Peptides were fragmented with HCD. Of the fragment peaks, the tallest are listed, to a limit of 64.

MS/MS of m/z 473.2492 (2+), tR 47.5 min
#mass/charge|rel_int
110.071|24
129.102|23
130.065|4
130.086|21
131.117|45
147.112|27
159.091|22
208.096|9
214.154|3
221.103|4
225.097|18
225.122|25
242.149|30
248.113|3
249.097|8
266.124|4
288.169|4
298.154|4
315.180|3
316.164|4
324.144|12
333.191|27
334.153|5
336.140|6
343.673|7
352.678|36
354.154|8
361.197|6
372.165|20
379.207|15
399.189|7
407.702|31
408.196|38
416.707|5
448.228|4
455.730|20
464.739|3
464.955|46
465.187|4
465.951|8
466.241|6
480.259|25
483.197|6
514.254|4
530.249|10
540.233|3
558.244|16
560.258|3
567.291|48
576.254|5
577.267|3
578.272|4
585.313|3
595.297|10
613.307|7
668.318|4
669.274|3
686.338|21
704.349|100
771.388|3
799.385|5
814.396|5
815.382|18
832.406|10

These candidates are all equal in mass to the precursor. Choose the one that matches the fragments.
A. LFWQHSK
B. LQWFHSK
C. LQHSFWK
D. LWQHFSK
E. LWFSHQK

C, LQHSFWK.

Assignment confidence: 99%
Identified fragments: [(110.071, "immonium H"), (129.102, "y1-H2O"), (130.086, "y1-NH3"), (147.112, "y1"), (159.091, "immonium W"), (214.154, "a2"), (225.097, "internal HS"), (225.122, "b2-NH3"), (242.149, "b2"), (266.124, "internal QH"), (298.154, "b5-H2O++"), (315.180, "y2-H2O"), (316.164, "y2-NH3"), (333.191, "y2"), (334.153, "internal FW"), (343.673, "y5-H2O++"), (352.678, "y5++"), (354.154, "internal HSF-H2O"), (361.197, "b3-H2O"), (372.165, "internal HSF"), (379.207, "b3"), (407.702, "y6-H2O++"), (408.196, "y6-NH3++"), (416.707, "y6++"), (448.228, "b4-H2O"), (464.739, "precursor-NH3++"), (466.241, "b4"), (480.259, "y3"), (558.244, "internal HSFW"), (567.291, "y4"), (585.313, "a5"), (595.297, "b5-H2O"), (613.307, "b5"), (686.338, "y5-H2O"), (704.349, "y5"), (771.388, "a6"), (799.385, "b6"), (814.396, "y6-H2O"), (815.382, "y6-NH3"), (832.406, "y6")]